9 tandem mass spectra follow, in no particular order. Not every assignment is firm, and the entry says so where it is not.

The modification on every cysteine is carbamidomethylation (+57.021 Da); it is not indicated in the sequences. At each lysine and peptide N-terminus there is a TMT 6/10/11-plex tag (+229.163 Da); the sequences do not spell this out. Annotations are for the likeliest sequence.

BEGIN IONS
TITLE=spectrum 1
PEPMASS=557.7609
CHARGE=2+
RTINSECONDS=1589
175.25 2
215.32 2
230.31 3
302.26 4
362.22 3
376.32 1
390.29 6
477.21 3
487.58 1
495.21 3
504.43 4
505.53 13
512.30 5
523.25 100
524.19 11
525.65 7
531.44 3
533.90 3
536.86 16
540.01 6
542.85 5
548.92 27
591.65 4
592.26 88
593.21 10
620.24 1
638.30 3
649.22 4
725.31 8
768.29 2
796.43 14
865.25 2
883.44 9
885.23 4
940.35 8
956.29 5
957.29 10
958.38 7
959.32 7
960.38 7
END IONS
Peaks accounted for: 175.25 is y1, 523.25 is y5, 638.30 is y6, 725.31 is y7, 390.29 is b1, 477.21 is b2, 592.26 is b3, 649.22 is b4, 796.43 is b5, 883.44 is b6, 940.35 is b7, 302.26 is y3-NH3, 620.24 is y6-H2O, 362.22 is a1, 768.29 is a5, 548.92 is prec-H2O²⁺, 524.19 is y5+i, 593.21 is b3+i
Best hit: CSDGFSGR (near certain, 99%)
Bonds covered: 7 of 7 | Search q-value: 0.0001 | From protein: Kalirin (Kalrn, A2CG49) | Protein positions: 240-247

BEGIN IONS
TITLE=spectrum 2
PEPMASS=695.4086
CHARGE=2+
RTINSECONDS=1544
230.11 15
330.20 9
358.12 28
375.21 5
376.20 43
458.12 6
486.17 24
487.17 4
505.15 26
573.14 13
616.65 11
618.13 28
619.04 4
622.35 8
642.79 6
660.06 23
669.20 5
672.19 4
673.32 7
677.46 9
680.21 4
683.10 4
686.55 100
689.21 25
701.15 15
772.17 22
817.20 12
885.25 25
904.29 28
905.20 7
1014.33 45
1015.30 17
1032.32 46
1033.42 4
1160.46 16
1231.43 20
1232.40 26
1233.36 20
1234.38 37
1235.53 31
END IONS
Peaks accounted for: 376.20 is y1, 505.15 is y2, 618.13 is y3, 689.21 is y4, 817.20 is y5, 904.29 is y6, 1032.32 is y7, 486.17 is b2, 573.14 is b3, 701.15 is b4, 772.17 is b5, 885.25 is b6, 1014.33 is b7, 672.19 is y4-NH3, 683.10 is b4-H2O, 458.12 is a2, 358.12 is b1 or y1-H2O, 686.55 is prec-H2O²⁺, 619.04 is y3+i, 905.20 is y6+i, 1033.42 is y7+i
Best hit: QQSQALEK (near certain, 99%)
Bonds covered: 7 of 7 | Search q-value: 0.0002 | From protein: A-kinase anchor protein 9 (Akap9, Q70FJ1) | Protein positions: 2013-2020

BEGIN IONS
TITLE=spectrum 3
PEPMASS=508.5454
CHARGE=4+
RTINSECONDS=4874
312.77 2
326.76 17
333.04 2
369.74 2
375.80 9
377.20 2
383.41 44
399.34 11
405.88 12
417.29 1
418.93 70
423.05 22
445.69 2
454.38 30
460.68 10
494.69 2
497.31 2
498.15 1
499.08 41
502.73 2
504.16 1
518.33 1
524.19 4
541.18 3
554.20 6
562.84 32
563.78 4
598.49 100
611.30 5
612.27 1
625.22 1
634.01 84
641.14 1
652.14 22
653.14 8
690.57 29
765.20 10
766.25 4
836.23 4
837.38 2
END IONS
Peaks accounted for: 405.88 is y5²⁺, 499.08 is y6²⁺, 562.84 is y7²⁺, 598.49 is y8²⁺, 399.34 is y8³⁺, 634.01 is y9²⁺, 423.05 is y9³⁺, 690.57 is y10²⁺, 460.68 is y10³⁺, 524.19 is b2, 652.14 is b3, 765.20 is b4, 836.23 is b5, 454.38 is b6²⁺, 611.30 is b8²⁺, 326.76 is b3²⁺ or y6-H2O³⁺, 653.14 is b3+i, 766.25 is b4+i, 837.38 is b5+i
Best hit: FFQLAAQWPTHVK (near certain, 99%)
Bonds covered: 7 of 12 | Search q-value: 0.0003 | From protein: Phosphofurin acidic cluster sorting protein 1 (Pacs1, Q8K212) | Protein positions: 936-948

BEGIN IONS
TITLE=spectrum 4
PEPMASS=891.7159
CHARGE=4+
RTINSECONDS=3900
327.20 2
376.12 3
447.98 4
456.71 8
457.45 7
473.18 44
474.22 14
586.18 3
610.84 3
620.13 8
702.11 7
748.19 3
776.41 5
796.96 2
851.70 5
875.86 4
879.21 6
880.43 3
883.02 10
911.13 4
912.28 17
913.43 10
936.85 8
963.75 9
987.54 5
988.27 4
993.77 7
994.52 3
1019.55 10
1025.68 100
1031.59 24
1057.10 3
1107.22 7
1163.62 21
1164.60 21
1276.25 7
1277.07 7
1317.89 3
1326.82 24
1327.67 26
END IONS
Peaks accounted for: 376.12 is y1, 473.18 is y2, 456.71 is y6²⁺, 620.13 is y10²⁺, 936.85 is b15²⁺, 1107.22 is b18²⁺, 1163.62 is b19²⁺, 1276.25 is b22²⁺, 1326.82 is b23²⁺, 912.28 is y6 or y23³⁺, 474.22 is y2+i
Best hit: VASLACEGEQQPDTRPEDLPGATPQTLPK (very likely, 90%)
Bonds covered: 7 of 28 | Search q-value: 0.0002 | From protein: Protein piccolo (Pclo, Q9QYX7) | Protein positions: 1217-1245

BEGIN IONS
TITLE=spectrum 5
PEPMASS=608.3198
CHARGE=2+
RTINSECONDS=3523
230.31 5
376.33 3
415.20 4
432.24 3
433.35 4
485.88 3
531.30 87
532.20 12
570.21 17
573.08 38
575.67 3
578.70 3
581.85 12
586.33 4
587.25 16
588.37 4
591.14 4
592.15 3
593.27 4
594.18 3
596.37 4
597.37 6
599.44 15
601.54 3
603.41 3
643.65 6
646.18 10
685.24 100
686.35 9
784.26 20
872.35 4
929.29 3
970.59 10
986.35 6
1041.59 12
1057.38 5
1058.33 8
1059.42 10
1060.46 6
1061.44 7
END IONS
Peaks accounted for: 432.24 is y3, 531.30 is y4, 646.18 is y5, 872.35 is y7, 929.29 is y8, 570.21 is b4, 685.24 is b5, 784.26 is b6, 970.59 is b7, 1041.59 is b8, 415.20 is y3-NH3, 599.44 is prec-H2O²⁺, 532.20 is y4+i, 686.35 is b5+i
Best hit: GGPEDVWAR (near certain, 99%)
Bonds covered: 7 of 8 | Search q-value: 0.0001 | From protein: Beta-1,3-galactosyltransferase 6 (B3galt6, Q91Z92) | Protein positions: 81-89

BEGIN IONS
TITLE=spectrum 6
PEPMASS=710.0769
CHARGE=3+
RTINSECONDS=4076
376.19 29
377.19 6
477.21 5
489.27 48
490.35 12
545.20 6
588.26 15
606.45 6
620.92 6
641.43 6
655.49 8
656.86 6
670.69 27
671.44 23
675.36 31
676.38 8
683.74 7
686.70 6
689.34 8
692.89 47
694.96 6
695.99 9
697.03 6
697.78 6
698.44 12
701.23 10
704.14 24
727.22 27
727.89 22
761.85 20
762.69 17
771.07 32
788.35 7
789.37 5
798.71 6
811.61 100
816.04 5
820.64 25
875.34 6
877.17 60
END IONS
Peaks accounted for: 376.19 is y1, 489.27 is y2, 588.26 is y3, 675.36 is y4, 606.45 is b8²⁺, 670.69 is b9²⁺, 727.22 is b10²⁺, 771.07 is b11²⁺, 820.64 is b12²⁺, 877.17 is b13²⁺, 761.85 is b11-H2O²⁺, 811.61 is b12-H2O²⁺, 704.14 is prec-H2O³⁺, 377.19 is y1+i, 490.35 is y2+i, 676.38 is y4+i
Best hit: TWHSQLTQEISVLK (very likely, 90%)
Bonds covered: 6 of 13 | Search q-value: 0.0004 | From protein: Protein KIBRA (Wwc1, Q5SXA9) | Protein positions: 992-1005

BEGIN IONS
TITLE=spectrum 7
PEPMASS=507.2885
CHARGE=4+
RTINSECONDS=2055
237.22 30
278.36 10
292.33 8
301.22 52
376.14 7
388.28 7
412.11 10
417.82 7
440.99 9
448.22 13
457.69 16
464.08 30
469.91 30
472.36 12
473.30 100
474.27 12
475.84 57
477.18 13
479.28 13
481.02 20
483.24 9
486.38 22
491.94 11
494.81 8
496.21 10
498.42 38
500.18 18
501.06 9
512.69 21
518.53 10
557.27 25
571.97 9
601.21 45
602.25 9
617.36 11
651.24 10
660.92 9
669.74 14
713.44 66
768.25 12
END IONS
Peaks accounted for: 376.14 is y1, 473.30 is y2, 237.22 is y2²⁺, 388.28 is y5²⁺, 557.27 is y8²⁺, 500.18 is b3, 669.74 is b11²⁺, 412.11 is b2-NH3, 483.24 is b3-NH3, 448.22 is b7-H2O²⁺, 617.36 is b10-H2O²⁺, 660.92 is b11-H2O²⁺, 301.22 is b1 or y3²⁺, 601.21 is y3 or b4, 713.44 is y11²⁺ or b12²⁺, 768.25 is b6-NH3 or b13-H2O²⁺, 474.27 is y2+i
Best hit: AQATPSQPLQSSQPK (near certain, 99%)
Bonds covered: 6 of 14 | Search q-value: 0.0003 | From protein: AP2-associated protein kinase 1 (Aak1, Q3UHJ0) | Protein positions: 420-434

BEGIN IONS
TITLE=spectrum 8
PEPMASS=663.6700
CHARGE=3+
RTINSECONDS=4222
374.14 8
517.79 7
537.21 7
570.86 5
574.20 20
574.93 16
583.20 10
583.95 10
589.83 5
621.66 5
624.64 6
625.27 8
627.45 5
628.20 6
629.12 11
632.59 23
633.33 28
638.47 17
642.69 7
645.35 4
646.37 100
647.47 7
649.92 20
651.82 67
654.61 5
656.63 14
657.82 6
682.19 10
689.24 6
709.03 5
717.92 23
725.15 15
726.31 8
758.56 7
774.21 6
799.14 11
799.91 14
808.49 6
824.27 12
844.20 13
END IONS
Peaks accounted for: 374.14 is y3, 537.21 is y4, 638.47 is y5, 725.15 is y6, 824.27 is y7, 583.20 is b8²⁺, 844.20 is b13²⁺, 574.20 is b8-H2O²⁺, 717.92 is b11-H2O²⁺, 726.31 is y6+i
Best hit: FAMEQESLVSTYAQR (very likely, 90%)
Bonds covered: 6 of 14 | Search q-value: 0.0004 | From protein: A-kinase anchor protein SPHKAP (Sphkap, Q6NSW3) | Protein positions: 515-529

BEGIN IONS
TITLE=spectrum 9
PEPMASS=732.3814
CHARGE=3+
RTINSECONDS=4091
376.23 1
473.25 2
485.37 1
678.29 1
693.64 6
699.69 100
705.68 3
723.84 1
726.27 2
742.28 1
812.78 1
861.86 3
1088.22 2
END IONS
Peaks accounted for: 376.23 is y1, 473.25 is y2, 699.69 is prec-H3PO4³⁺, 726.27 is prec-H2O³⁺
Best hit: AALEQPCEGS(+79.97)LTRPK (toss-up, 60%); AALEQPCEGSLT(+79.97)RPK (long shot, 30%)
From protein: Complexin-2 (Cplx2, P84086) | Protein positions: 84-98

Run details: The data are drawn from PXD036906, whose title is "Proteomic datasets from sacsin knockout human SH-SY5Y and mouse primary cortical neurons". This one is from Mus musculus. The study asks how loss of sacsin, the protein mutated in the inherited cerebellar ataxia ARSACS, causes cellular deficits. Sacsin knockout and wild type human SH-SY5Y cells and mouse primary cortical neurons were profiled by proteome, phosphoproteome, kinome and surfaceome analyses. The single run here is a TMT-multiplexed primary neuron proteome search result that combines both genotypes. The peptides result from digestion with trypsin. Fragment ions were generated by CID. Fragment tolerance: 0.5 m/z.